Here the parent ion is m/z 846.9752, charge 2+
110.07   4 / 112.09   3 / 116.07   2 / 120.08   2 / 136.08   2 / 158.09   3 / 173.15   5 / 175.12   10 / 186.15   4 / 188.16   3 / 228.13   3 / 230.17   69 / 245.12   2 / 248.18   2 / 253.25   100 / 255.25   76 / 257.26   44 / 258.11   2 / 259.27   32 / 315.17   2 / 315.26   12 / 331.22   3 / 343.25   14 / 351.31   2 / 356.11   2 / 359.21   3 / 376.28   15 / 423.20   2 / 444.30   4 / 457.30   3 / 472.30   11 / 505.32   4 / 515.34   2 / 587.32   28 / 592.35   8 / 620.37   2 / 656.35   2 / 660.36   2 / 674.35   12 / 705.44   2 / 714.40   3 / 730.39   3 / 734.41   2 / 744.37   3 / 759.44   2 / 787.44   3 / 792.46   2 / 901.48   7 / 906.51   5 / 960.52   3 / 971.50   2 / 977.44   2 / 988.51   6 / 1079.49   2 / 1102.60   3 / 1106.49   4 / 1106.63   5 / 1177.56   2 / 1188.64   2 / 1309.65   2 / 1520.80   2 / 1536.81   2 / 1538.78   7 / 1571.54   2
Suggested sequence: (tmt)-LEDSLNSLSEK(tmt) [almost certain]
PTMs: a TMT 6/10/11-plex tag on the N-terminus and a TMT 6/10/11-plex tag on K11
Elemental formula: C67[13C]8H127N15[15N]2O26
Bond coverage: 10 of 10
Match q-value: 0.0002
Protein match: Uncharacterized protein (KIW84_074098, A0A9D4VSV0)
Protein's organism: Pisum sativum
Neutral mass: 1691.936 Da
Order taken from the database: none
Assigned peaks:
110.07   4 n/a / 112.09   3 n/a / 116.07   2 n/a / 120.08   2 n/a / 136.08   2 n/a / 158.09   3 n/a / 173.15   5 n/a / 175.12   10 n/a / 186.15   4 n/a / 188.16   3 n/a / 228.13   3 n/a / 230.17   69 whole tag / 245.12   2 n/a / 248.18   2 n/a / 253.25   100 n/a / 255.25   76 n/a / 257.26   44 n/a / 258.11   2 n/a / 259.27   32 n/a / 315.17   2 int(SLN) / 315.26   12 a(1) / 331.22   3 n/a / 343.25   14 b(1) / 351.31   2 n/a / 356.11   2 n/a / 359.21   3 n/a / 376.28   15 y(1) / 423.20   2 n/a / 444.30   4 a(2) / 457.30   3 n/a / 472.30   11 b(2) / 505.32   4 y(2) / 515.34   2 n/a / 587.32   28 b(3) / 592.35   8 y(3) / 620.37   2 n/a / 656.35   2 b(4)-H2O / 660.36   2 n/a / 674.35   12 b(4) / 705.44   2 y(4) / 714.40   3 n/a / 730.39   3 n/a / 734.41   2 n/a / 744.37   3 n/a / 759.44   2 a(5) / 787.44   3 b(5) / 792.46   2 y(5) / 901.48   7 b(6) / 906.51   5 y(6) / 960.52   3 a(7) / 971.50   2 n/a / 977.44   2 n/a / 988.51   6 b(7) / 1079.49   2 n/a / 1102.60   3 n/a / 1106.49   4 n/a / 1106.63   5 y(8) / 1177.56   2 n/a / 1188.64   2 b(9) / 1309.65   2 n/a / 1520.80   2 n/a / 1536.81   2 n/a / 1538.78   7 n/a / 1571.54   2 n/a

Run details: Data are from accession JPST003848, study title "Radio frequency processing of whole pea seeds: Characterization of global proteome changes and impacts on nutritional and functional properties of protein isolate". The origin of the sample is Lathyrus oleraceus subsp. oleraceus. The enzyme used for digestion was trypsin. Data acquired on Q Exactive.